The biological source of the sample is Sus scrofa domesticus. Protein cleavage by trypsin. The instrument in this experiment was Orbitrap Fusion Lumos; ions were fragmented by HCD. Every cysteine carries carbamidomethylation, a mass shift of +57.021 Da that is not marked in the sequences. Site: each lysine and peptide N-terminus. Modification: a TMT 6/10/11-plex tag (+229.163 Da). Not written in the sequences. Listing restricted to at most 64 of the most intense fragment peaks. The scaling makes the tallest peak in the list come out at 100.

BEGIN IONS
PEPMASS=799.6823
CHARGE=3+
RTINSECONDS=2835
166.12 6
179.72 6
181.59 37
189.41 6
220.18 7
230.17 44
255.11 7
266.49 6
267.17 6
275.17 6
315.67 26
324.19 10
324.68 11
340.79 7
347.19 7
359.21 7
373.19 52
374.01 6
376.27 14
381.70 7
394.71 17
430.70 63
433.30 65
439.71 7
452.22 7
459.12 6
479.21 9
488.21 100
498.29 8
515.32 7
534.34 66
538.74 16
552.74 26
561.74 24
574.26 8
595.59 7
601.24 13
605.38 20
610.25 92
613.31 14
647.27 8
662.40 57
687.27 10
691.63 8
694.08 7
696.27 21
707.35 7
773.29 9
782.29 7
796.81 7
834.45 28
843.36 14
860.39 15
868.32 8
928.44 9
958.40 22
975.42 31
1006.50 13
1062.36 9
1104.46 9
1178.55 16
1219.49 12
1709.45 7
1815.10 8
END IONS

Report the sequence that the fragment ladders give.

The neutral mass is 2396.025 Da for the 3+ precursor at m/z 799.6823.

The y-ion series, read from the C-terminus, with a start of 19.018 (water plus a proton):
y1 376.27: +357.25 = K(+229.16)
y2 433.30: +57.03 = G
y3 534.34: +101.04 = T
y4 605.38: +71.04 = A
y5 662.40: +57.02 = G
y7 834.45: +172.05 = a gap consistent with D + G
y9 1006.50: +172.05 = a gap consistent with D + G
y11 1178.55: +172.05 = a gap consistent with D + G
MH+ - last y ion: 1218.48 = a gap that this step does not resolve

Reading from the N-terminal end, the b series starts at a proton (1.007):
b1 359.21: +358.20 = E with the terminal +229.16
b2 515.32: +156.11 = R
b? 860.39: +345.07 = a gap that this step does not resolve
b? 975.42: +115.03 = D
b? 1104.46: +129.04 = E
b? 1219.49: +115.03 = D

That gives ER<gap 345.07>DED<gap 172.05><gap 172.05><gap 172.05>GATGK; these steps do not settle the rest.

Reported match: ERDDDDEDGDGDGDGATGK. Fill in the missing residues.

345.07: DDD, 345.081 by calculation
172.05: GD, 172.048 by calculation
172.05: GD, 172.048 by calculation
172.05: GD, 172.048 by calculation
The whole peptide comes to 2396.025 Da, against 2396.025 measured.

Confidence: firm, 99%
Peak labels: 230.17 [whole tag], 315.67 [b_3^2], 359.21 [b_1], 373.19 [b_4^2], 376.27 [y_1], 430.70 [b_5^2], 433.30 [y_2], 479.21 [b_6-H2O^2], 488.21 [b_6^2], 498.29 [b_2-NH3], 515.32 [b_2], 534.34 [y_3], 552.74 [b_7^2], 601.24 [b_8-H2O^2], 605.38 [y_4], 610.25 [b_8^2], 613.31 [b_3-NH3], 662.40 [y_5], 687.27 [b_10-H2O^2], 696.27 [b_10^2], 773.29 [b_12-H2O^2], 782.29 [b_12^2], 834.45 [y_7], 843.36 [b_5-NH3], 860.39 [b_5], 868.32 [b_14^2], 958.40 [b_6-NH3], 975.42 [b_6], 1006.50 [y_9], 1104.46 [b_7], 1178.55 [y_11], 1219.49 [b_8]